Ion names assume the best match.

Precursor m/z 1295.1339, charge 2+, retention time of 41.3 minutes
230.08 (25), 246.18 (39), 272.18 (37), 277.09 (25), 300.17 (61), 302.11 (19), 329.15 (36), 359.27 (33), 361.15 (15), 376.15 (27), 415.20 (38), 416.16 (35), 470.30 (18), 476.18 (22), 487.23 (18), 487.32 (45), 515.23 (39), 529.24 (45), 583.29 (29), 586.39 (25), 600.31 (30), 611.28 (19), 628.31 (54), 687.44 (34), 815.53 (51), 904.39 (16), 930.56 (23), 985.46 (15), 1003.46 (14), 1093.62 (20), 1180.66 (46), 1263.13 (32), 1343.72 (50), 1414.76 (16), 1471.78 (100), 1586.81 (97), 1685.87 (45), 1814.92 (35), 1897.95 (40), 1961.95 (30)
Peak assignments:
| m/z | ion |
|---|---|
| 230.08 | int DN |
| 246.18 | y2 |
| 272.18 | a2 |
| 277.09 | int M[Oxidation]E |
| 300.17 | b2 |
| 302.11 | int WD |
| 329.15 | int DNV |
| 359.27 | y3 |
| 361.15 | int NVM[Oxidation] |
| 376.15 | int VM[Oxidation]E |
| 415.20 | b3 |
| 416.16 | int WDN |
| 470.30 | y4-NH3 |
| 476.18 | int DNVM[Oxidation] |
| 487.32 | y4 |
| 515.23 | int WDNV |
| 529.24 | b4 |
| 586.39 | y5 |
| 600.31 | a5 |
| 611.28 | b5-NH3 |
| 628.31 | b5 |
| 687.44 | y6 |
| 815.53 | y7 |
| 904.39 | b7 |
| 930.56 | y8 |
| 1003.46 | b8 |
| 1093.62 | y9 |
| 1180.66 | y10 |
| 1263.13 | prec-CH4SO++ |
| 1343.72 | y11 |
| 1414.76 | y12 |
| 1471.78 | y13 |
| 1586.81 | y14 |
| 1685.87 | y15 |
| 1814.92 | y16 |
| 1897.95 | y17-CH4SO |
| 1961.95 | y17 |
Rank 1: IWDNVM[Oxidation]EVDGAYSYDKTVQIVK (confidence 0.99)
Molecular formula: C116H177N27O38S; Precursor error: +2.5 ppm; From protein: Extracellular solute-binding protein family 1 (Cthe_1020, A3DE73); Protein positions: 423-444; Taxon: Acetivibrio thermocellus; Measured neutral mass: 2588.253 Da; Residues whose order the peaks leave open: I1-W2, V21-K22

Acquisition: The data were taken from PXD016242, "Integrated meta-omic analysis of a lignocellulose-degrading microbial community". Experimental condition: organism: SEM1b microbial consortium (Ruminiclostridium thermocellum, Coprothermobacter proteolyticus, Methanothermobacter thermautotrophicus and others); material: cells from culture; medium: spruce cellulose medium; time: 23 h. Proteolysis: trypsin. Instrument used: Q Exactive. Fragmentation used: HCD.